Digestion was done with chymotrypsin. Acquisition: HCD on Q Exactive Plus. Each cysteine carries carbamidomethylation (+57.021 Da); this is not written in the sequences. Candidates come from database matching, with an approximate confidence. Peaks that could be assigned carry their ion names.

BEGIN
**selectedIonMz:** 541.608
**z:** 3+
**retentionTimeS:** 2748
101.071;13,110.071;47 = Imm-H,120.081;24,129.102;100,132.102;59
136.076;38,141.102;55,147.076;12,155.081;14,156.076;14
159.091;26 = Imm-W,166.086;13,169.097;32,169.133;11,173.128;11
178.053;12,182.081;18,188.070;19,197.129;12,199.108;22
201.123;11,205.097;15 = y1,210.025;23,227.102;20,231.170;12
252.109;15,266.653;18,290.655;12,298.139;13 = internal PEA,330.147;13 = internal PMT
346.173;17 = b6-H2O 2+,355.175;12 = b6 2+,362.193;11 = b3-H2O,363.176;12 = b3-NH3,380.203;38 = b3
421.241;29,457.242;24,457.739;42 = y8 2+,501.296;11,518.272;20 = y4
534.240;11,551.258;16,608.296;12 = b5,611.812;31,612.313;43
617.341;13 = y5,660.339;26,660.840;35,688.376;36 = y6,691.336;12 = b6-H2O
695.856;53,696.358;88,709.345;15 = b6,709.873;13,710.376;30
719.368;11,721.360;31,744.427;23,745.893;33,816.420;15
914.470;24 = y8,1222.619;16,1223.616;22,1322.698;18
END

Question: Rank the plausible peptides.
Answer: KNHPMTPEAVKANW, very high, 99%

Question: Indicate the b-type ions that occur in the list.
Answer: b3, b5 and b6.

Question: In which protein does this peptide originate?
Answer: Peroxisomal multifunctional enzyme type 2 (HSD17B4, P51659), residues 260 to 273.